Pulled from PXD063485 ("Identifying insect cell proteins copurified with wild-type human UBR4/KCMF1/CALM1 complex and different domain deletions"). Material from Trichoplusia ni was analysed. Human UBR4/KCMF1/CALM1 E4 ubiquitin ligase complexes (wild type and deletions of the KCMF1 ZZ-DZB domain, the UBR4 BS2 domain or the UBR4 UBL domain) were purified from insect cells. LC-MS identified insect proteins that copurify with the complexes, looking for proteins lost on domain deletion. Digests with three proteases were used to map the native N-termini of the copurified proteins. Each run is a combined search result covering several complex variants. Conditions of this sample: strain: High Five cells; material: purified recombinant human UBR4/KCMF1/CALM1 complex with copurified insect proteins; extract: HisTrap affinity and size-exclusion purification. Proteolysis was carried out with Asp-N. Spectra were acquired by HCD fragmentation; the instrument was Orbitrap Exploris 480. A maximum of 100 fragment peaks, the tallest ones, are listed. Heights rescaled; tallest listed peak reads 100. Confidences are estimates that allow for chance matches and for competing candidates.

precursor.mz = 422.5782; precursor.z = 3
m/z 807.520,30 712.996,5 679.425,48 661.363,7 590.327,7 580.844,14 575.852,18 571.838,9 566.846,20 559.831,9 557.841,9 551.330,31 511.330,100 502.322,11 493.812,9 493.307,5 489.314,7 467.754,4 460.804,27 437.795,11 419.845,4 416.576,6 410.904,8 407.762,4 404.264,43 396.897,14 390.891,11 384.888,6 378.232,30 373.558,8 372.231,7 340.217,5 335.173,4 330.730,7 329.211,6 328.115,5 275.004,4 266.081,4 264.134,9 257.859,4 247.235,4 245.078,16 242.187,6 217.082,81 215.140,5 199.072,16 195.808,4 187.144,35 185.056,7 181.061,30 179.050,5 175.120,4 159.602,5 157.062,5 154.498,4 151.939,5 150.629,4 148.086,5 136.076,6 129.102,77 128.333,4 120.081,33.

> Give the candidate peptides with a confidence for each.
DETLKKKRTF, 0.99

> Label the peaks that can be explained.
551.330 = y4+, 679.425 = y5+, 340.217 = y5++, 807.520 = y6+, 404.264 = y6++, 460.804 = y7++, 511.330 = y8++, 575.852 = y9++, 245.078 = b2+, 502.322 = y8-H2O++, 566.846 = y9-H2O++, 328.115 = b3-H2O+, 217.082 = a2+, 416.576 = parent-H2O+++, 187.144 = int(TL-CO), 215.140 = int(TL), 242.187 = int(LK), 120.081 = imm(F)

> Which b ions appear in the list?
b2.

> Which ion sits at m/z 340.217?
You are looking at y5++ at m/z 340.217, which corresponds to the last 5 residues (KKRTF), charge 2+.

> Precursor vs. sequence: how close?
Expected m/z 422.5786; deviation -0.9 ppm.

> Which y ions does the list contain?
y4, y5, y6, y7, y8 and y9.